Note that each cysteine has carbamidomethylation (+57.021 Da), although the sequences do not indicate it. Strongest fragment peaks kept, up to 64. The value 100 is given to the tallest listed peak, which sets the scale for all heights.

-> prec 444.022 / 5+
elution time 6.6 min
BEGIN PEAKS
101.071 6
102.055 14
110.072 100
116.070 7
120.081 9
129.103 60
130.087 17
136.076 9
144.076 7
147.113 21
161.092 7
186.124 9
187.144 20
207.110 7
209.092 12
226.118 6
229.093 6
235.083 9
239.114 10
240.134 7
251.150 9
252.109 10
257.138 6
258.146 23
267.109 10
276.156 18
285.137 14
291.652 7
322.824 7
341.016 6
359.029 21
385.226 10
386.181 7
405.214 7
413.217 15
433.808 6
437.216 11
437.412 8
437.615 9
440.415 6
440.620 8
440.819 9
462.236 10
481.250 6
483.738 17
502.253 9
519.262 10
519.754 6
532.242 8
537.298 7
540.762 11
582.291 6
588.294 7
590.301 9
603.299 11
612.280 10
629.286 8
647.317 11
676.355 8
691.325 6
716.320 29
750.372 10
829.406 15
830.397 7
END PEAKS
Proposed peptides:
  NKTHTINNNVNHLSSEHEK: high, 99%
Modifications: none; Molecular formula: C91H146N32O33; Intensity explained: 66%; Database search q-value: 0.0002; Source protein: Uncharacterized protein (PF3D7_1404200, Q8IM52); Residues: 41-59; Protein's organism: Plasmodium falciparum; Observed mass: 2215.074 Da
Annotated peaks: 102.06 = E immonium, 110.07 = H immonium, 129.10 = y1-H2O, 130.09 = y1-NH3, 147.11 = y1, 161.09 = b4(3+), 207.11 = y3(2+), 226.12 = b2-NH3, 229.09 = int(NN), 239.11 = int(TH), 251.15 = int(HL), 252.11 = int(NH), 258.15 = y2-H2O, 267.11 = int(EH), 276.16 = y2, 291.65 = b5(2+), 322.82 = y8(3+), 405.21 = b7(2+), 413.22 = y3, 440.42 = precursor-H2O(5+), 440.62 = precursor-NH3(5+), 440.82 = precursor-NH3(5+) M+1, 462.24 = b8(2+), 481.25 = b4, 483.74 = y8(2+), 519.26 = b9(2+), 532.24 = y9-NH3(2+), 540.76 = y9(2+), 582.29 = b5, 590.30 = y10(2+), 629.29 = y5, 647.32 = y11(2+), 716.32 = y6, 829.41 = y7

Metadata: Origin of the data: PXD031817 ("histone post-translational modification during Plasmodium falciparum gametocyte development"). The sample analysed here came from Plasmodium falciparum 3D7. The study characterizes histone post-translational modifications in Plasmodium falciparum gametocytes across development. Histones were extracted from early (day 4, stage II), middle (day 8, stage III-IV) and late (day 12, stage V) gametocytes and analysed by mass spectrometry. Conditions of this sample: strain: 3D7; material: gametocytes; extract: acid-extracted histones, in-gel digest. The digesting enzyme was trypsin. Spectrometer: Q Exactive Plus.